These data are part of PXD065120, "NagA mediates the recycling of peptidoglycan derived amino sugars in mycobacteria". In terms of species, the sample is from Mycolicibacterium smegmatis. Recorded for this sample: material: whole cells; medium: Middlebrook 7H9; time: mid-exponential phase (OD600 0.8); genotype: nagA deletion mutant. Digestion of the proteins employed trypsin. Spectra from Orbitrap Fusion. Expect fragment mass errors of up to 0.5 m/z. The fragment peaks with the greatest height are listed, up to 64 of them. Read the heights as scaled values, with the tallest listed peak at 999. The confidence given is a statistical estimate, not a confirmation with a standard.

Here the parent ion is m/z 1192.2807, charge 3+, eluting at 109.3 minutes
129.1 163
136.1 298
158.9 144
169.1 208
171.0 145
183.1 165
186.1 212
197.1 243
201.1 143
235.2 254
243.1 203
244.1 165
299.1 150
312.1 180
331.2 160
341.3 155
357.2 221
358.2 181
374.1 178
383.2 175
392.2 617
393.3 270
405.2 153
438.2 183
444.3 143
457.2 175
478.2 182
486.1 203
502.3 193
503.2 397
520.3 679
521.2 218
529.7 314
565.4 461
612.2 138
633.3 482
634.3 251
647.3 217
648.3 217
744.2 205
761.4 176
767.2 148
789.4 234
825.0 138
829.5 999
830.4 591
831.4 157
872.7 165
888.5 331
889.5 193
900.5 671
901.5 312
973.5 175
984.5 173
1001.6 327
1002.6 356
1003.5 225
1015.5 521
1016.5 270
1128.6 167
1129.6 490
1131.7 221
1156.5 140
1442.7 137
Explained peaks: y8+ (829.5) | y5+ (520.3) | y9+ (900.5) | y4+ (392.2) | y8+ isotope (830.4) | y10+ (1015.5) | b11+ (1129.6) | y6+ (633.3) | b11++ (565.4) | y5-NH3+ (503.2) | b8+ (888.5) | b9+ (1001.6) | b10++ (529.7) | y9+ isotope (901.5) | Y immonium (136.1) | y10+ isotope (1016.5) | b2+ (235.2) | y6+ isotope (634.3) | b7+ (789.4) | y5+ isotope (521.2) | b12++ (647.3) | b8+ isotope (889.5) | y5-H2O+ (502.3) | b4+ (478.2) | a9+ (973.5) | b9-NH3+ (984.5) | y11+ (1128.6) | y1-H2O+ (129.1) | b3-H2O+ (331.2) | b15++ (825.0) | y14+ (1442.7)
Candidate peptides:
1. HPNEPTLVIGAYLDQLEELGQELDAPVIQGSTK | 0.99
PTMs: none | Molecular formula: C158H252N40O54 | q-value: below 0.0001 | Precursor neutral mass: 3573.820 Da | Residues whose order the peaks leave open: H1-P2, N3-E4, P5-L7, L13-Q15, L16-L19, G20-E22, P26-V27, G30-K33